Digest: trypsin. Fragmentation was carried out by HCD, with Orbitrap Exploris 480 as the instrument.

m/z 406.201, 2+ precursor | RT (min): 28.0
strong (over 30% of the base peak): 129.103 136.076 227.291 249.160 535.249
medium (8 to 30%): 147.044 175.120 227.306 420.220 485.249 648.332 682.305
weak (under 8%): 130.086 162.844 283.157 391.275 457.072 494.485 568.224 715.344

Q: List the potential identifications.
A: YIDASSR
Estimated confidence: 0.99

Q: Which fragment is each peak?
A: {"immonium Y": 136.076, "y5": 535.249, "a2": 249.160, "y4": 420.220, "y6": 648.332, "y1": 175.120}

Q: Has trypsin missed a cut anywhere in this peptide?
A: None.

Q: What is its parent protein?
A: Pescadillo homolog (PES, Q9LYK7), residues 266 to 272 (not unique: other genes encoding it, 2).

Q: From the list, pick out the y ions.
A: y1, y4, y5 and y6.

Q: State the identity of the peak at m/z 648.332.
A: You are looking at y6 at m/z 648.332, which corresponds to the last 6 residues (IDASSR), charge 1+.